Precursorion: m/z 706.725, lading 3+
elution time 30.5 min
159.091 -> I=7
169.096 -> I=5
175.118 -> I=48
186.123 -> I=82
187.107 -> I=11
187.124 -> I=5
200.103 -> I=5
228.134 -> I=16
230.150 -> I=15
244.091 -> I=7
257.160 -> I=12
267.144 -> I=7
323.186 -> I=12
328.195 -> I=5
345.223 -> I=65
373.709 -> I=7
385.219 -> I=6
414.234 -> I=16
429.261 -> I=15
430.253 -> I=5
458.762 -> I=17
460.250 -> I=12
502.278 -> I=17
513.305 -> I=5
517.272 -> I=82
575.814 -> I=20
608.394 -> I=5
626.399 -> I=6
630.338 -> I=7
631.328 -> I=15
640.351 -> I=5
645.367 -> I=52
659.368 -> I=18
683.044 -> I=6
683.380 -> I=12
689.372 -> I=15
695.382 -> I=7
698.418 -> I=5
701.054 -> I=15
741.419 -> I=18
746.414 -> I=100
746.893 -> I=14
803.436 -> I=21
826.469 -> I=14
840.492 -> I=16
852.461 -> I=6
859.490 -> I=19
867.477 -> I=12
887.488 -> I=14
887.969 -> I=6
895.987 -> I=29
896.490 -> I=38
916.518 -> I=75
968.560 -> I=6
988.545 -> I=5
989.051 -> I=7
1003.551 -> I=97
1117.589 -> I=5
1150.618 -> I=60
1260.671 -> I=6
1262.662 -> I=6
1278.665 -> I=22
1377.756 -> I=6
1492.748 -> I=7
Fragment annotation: y1 (175.118); int. GK (186.123); b3 (200.103); int. VQ (228.134); int. TK (230.150); int. GDA (244.091); b6++ (257.160); y6++ (323.186); b4 (328.195); y3 (345.223); y7++ (373.709); b5 (385.219); int. GKLD (414.234); y8++ (430.253); y9++ (458.762); y4 (460.250); y10++ (502.278); y5 (517.272); y11++ (575.814); b7-H2O (608.394); b7 (626.399); b13++ (630.338); y12-NH3++ (631.328); y6 (645.367); y19+++ (659.368); y20+++ (683.044); y20+++ isotope (683.380); y13++ (689.372); parent-NH3+++ (701.054); b8 (741.419); y7 (746.414); y14++ (746.893); y15++ (803.436); b9 (840.492); y8 (859.490); y16++ (867.477); y17++ (895.987); y17++ isotope (896.490); y9 (916.518); b10 (968.560); y19++ (988.545); y19++ isotope (989.051); y10 (1003.551); y11 (1150.618); y12-H2O (1260.671); y12 (1278.665); y13 (1377.756)
First choice: AAGKGKLDVQFSGLTKGDAVR (confidence 99%)
Modifications: none; Molecular formula: C92H156N28O29; Calculated monoisotopic mass: 2117.1593 Da; Cleavages seen: 19 of 20; Protein: Filamin-A (FLNA, P21333); Organism: Homo sapiens; Measured neutral mass: 2117.153 Da; Residues whose order the peaks leave open: A19-V20

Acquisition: The material is from Homo sapiens. Sample conditions: clinical group: rheumatoid arthritis; material: CD14+ monocytes; method: LC-MS/MS Q Exactive. Enzyme: trypsin. Frag. method: HCD.